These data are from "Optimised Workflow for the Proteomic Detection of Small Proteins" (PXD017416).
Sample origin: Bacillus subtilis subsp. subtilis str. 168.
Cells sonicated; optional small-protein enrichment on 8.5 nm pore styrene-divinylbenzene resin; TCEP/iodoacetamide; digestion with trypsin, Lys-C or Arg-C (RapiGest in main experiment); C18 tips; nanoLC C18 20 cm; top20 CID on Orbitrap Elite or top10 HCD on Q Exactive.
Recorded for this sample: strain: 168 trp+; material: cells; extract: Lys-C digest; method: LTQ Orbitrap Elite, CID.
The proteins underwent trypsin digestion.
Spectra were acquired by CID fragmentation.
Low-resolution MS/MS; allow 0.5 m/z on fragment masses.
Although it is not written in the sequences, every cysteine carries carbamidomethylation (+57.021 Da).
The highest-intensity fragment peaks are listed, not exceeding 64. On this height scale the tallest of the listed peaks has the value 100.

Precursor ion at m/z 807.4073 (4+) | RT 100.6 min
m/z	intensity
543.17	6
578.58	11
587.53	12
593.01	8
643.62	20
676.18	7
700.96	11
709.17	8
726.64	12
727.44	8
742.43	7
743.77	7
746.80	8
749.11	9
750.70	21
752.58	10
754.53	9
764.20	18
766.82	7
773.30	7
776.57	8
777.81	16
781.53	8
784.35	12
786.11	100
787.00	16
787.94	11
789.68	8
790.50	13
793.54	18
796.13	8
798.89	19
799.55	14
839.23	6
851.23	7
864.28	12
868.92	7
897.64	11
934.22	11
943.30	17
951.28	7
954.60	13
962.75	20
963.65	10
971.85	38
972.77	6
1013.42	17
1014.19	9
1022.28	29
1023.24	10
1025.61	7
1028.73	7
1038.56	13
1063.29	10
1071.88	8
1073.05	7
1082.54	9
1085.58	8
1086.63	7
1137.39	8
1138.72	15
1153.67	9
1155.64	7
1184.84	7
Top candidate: VIQRGDADVMVTGGTEAPLTRMSFAGFSANK
Reliability: 90%
Precursor mass error: +2.8 ppm; Bond coverage: 8 of 30
Identified fragments:
543.17	6	?
578.58	11	?
587.53	12	?
593.01	8	b(11)++
643.62	20	b(12)++
676.18	7	?
700.96	11	?
709.17	8	?
726.64	12	?
727.44	8	?
742.43	7	?
743.77	7	?
746.80	8	?
749.11	9	?
750.70	21	?
752.58	10	?
754.53	9	?
764.20	18	?
766.82	7	?
773.30	7	?
776.57	8	?
777.81	16	?
781.53	8	?
784.35	12	?
786.11	100	?
787.00	16	?
787.94	11	?
789.68	8	?
790.50	13	?
793.54	18	?
796.13	8	?
798.89	19	?
799.55	14	y(15)++
839.23	6	?
851.23	7	b(17)++
864.28	12	y(16)++
868.92	7	?
897.64	11	?
934.22	11	?
943.30	17	y(18)++
951.28	7	?
954.60	13	b(9)
962.75	20	?
963.65	10	?
971.85	38	y(19)++
972.77	6	?
1013.42	17	?
1014.19	9	?
1022.28	29	y(20)++
1023.24	10	?
1025.61	7	?
1028.73	7	?
1038.56	13	?
1063.29	10	?
1071.88	8	y(21)++
1073.05	7	?
1082.54	9	?
1085.58	8	b(10)
1086.63	7	?
1137.39	8	y(22)++
1138.72	15	?
1153.67	9	?
1155.64	7	?
1184.84	7	?